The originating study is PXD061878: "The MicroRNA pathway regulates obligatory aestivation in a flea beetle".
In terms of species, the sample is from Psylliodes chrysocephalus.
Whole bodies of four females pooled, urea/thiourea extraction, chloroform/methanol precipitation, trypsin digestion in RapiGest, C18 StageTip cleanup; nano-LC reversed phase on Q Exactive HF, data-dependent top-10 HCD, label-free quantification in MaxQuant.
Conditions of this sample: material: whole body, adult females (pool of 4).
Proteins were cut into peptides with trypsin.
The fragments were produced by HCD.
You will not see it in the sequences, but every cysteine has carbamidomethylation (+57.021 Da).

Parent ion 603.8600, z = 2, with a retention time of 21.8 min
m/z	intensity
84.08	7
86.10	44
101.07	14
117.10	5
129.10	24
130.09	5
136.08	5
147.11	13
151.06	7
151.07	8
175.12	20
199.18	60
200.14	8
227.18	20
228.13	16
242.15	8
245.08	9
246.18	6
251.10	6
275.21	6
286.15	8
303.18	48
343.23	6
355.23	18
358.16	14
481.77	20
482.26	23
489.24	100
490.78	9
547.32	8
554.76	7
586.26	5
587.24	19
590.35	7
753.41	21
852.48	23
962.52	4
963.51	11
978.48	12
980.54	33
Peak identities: [(84.08, "Imm-K-NH3"), (86.10, "Imm-L/I"), (101.07, "Imm-Q"), (129.10, "y_1-H2O"), (130.09, "y_1-NH3"), (136.08, "Imm-Y"), (147.11, "y_1"), (199.18, "a_2"), (200.14, "internal-QV-CO"), (227.18, "b_2"), (228.13, "internal-QV"), (242.15, "internal-IQ"), (251.10, "internal-YS"), (275.21, "y_2"), (355.23, "b_3"), (481.77, "y_8-H2O(2+)"), (482.26, "y_8-NH3(2+)"), (490.78, "y_8(2+)"), (590.35, "y_5"), (753.41, "y_6"), (852.48, "y_7"), (963.51, "y_8-NH3"), (980.54, "y_8")]
Sequence: IIQVYSEVKK (99%)
Elemental formula: C56H95N13O16
Protein's organism: Psylliodes chrysocephalus